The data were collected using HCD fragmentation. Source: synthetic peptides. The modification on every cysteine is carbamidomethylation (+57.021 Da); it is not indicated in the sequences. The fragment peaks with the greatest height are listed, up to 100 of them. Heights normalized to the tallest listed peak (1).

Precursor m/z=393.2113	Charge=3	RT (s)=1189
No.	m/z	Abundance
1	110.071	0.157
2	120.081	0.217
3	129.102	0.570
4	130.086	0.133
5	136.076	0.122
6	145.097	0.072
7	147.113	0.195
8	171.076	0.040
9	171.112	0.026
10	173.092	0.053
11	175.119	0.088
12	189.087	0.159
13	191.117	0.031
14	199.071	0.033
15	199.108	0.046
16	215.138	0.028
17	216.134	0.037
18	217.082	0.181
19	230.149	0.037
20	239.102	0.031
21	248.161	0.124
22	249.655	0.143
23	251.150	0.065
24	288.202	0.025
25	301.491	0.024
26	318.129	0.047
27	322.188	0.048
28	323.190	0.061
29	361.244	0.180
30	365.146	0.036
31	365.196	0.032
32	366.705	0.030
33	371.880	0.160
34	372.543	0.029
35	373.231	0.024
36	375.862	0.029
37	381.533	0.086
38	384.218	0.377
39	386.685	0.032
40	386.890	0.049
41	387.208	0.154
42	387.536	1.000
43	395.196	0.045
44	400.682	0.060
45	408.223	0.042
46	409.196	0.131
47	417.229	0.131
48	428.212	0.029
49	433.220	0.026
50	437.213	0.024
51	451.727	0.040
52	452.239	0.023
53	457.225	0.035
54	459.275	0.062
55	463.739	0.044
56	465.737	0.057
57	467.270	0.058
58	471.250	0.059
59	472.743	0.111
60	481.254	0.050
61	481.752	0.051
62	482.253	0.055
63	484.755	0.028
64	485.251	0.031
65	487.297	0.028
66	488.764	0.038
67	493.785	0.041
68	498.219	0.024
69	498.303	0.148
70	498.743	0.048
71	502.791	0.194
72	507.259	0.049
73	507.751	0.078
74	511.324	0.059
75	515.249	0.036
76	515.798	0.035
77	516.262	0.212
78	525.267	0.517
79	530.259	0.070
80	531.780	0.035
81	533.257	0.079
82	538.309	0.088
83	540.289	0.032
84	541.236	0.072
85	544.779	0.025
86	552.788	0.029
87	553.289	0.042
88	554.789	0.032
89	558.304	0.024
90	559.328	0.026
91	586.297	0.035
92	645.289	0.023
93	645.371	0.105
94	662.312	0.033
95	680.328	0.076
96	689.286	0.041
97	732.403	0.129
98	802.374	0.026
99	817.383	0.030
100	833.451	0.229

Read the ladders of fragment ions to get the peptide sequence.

At charge 3+, a precursor m/z of 393.2113 gives a neutral mass of 1176.612 Da.

The y ladder begins at 19.018 (water plus a proton) and is read from the C-terminus:
y1 147.113: +128.095 = K
y2 248.161: +101.048 = T
y3 361.244: +113.083 = L/I
y4 498.303: +137.059 = H
y5 645.371: +147.068 = F
y6 732.403: +87.032 = S
y7 833.451: +101.048 = T
How far from the last y ion to MH+? 344.17 = an unresolved gap

Reading the b ions from the N-terminus, with a proton (1.007) as the start:
b2 216.134: +215.127 = a gap consistent with K + S
b 533.257: +317.123 = a gap consistent with M + W
b 680.328: +147.071 = F
b 817.383: +137.055 = H
From the last b ion up to MH+ less water: 342.23 = an unresolved gap

The complement of y 833.451 lies 129.04 from b 216.134: E

Sequence with mass gaps: [215.127]ETSFHLTK. L stands for leucine or isoleucine, which have the same mass.

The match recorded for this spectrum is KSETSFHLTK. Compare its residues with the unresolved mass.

Gap 215.127 -> KS (215.127)
The peptide's calculated mass is 1176.614 Da.

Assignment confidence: near certain
Ion assignments:
* 110.07 = imm. H
* 120.08 = imm. F
* 129.10 = y1-H2O
* 130.09 = y1-NH3
* 147.11 = y1
* 171.08 = int. TS-H2O
* 173.09 = b3(2+)
* 189.09 = int. TS
* 199.07 = int. SE-H2O
* 199.11 = b2-NH3
* 215.14 = int. LT
* 216.13 = b2
* 217.08 = int. SE
* 230.15 = y2-H2O
* 248.16 = y2
* 249.66 = y4(2+)
* 251.15 = int. HL
* 318.13 = int. SET
* 323.19 = y5(2+)
* 361.24 = y3
* 366.71 = y6(2+)
* 387.21 = precursor-H2O(3+)
* 387.54 = precursor-NH3(3+)
* 400.68 = b7-NH3(2+)
* 408.22 = y7-H2O(2+)
* 409.20 = b7(2+)
* 417.23 = y7(2+)
* 428.21 = b4-H2O
* 457.23 = b8-NH3(2+)
* 465.74 = b8(2+)
* 472.74 = y8-H2O(2+)
* 481.75 = y8(2+)
* 482.25 = y8(2+) iso1
* 485.25 = int. SFHL
* 498.30 = y4
* 507.26 = b9-H2O(2+)
* 507.75 = b9-NH3(2+)
* 515.25 = b5-H2O
* 516.26 = b9(2+)
* 525.27 = y9(2+)
* 533.26 = b5
* 645.37 = y5
* 662.31 = b6-H2O
* 680.33 = b6
* 732.40 = y6
* 817.38 = b7
* 833.45 = y7